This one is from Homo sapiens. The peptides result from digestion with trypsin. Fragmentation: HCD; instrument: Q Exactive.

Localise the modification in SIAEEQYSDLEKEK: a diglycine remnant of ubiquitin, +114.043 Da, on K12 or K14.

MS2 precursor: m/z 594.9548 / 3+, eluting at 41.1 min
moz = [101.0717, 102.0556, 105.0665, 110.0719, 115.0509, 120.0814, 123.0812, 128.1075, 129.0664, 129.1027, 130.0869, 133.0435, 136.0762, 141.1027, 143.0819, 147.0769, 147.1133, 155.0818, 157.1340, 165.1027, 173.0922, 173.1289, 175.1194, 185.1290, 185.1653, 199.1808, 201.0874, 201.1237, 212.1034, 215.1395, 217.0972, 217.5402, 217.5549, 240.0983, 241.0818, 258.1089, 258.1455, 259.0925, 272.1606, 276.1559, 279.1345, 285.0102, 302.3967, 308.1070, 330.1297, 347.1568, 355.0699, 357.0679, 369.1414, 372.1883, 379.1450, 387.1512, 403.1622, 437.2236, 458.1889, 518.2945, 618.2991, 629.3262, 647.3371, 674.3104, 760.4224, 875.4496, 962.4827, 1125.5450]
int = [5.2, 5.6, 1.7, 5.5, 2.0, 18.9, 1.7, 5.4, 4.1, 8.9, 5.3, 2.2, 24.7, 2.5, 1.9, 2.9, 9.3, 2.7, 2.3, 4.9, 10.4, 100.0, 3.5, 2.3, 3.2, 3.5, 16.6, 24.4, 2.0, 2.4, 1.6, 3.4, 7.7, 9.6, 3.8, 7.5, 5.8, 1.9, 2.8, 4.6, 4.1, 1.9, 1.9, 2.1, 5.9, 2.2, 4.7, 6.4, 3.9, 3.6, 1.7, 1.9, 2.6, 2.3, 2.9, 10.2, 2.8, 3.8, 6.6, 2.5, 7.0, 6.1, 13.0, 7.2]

Evidence: y1 at 147.1133 and y2 at 276.1559. Fits K12. Does not fit K14. The modified site is K12, giving SIAEEQYSDLEK[+114.0429]EK.

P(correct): 0.99
What each peak is: 147.1133 y1, 276.1559 y2, 518.2945 y3, 647.3371 y4, 760.4224 y5, 875.4496 y6, 962.4827 y7, 1125.5450 y8, 201.1237 b2, 272.1606 b3, 129.1027 y1-H2O, 130.0869 y1-NH3, 258.1455 y2-H2O, 629.3262 y4-H2O, 618.2991 y9-H2O++, 173.1289 a2, 157.1340 internal-IA-CO, 173.0922 internal-AE-CO, 185.1290 internal-IA, 201.0874 internal-AE, 240.0983 internal-EQ-H2O, 241.0818 internal-EE-H2O, 258.1089 internal-EQ, 259.0925 internal-EE, 330.1297 internal-AEE, 369.1414 internal-EEQ-H2O, 372.1883 internal-EK[+114.0429], 387.1512 internal-EEQ, 458.1889 internal-AEEQ, 101.0717 immonium Q, 102.0556 immonium E, 136.0762 immonium Y